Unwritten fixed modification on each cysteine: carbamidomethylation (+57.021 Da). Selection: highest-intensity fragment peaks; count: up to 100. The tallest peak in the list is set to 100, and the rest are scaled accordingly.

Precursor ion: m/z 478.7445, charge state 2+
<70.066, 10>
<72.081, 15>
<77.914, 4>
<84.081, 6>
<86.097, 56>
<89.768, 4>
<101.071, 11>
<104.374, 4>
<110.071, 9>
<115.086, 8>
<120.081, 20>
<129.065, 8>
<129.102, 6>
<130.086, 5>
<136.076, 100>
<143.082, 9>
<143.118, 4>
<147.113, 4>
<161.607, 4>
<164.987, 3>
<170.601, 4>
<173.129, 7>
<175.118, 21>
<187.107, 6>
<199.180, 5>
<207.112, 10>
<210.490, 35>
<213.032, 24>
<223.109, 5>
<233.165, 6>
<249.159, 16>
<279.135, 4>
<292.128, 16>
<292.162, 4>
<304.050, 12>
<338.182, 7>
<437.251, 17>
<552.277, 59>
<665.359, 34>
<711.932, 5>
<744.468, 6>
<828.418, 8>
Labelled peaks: imm. V 72.081, imm. L/I 86.097, a2 101.071, b2 129.065, imm. Y 136.076, y1 175.118, b3 292.128, y2 338.182, y3 437.251, y4 552.277, y5 665.359, y6 828.418
Top hit: GAYIDVYR, probability 99%
Chemical formula: C44H65N11O13
Monoisotopic mass: 955.4763 Da
Precursor error: -2.0 ppm
Matched intensity: 58%
Backbone bonds with an ion: 6 of 7
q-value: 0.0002
Measured neutral mass: 955.474 Da
Residues the ladder does not order: G1-A2

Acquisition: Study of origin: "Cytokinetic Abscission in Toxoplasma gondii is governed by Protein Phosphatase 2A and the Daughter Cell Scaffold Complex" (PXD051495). The origin of the sample is Toxoplasma gondii. The peptides come from proteins digested with trypsin. Instrument used: Q Exactive HF.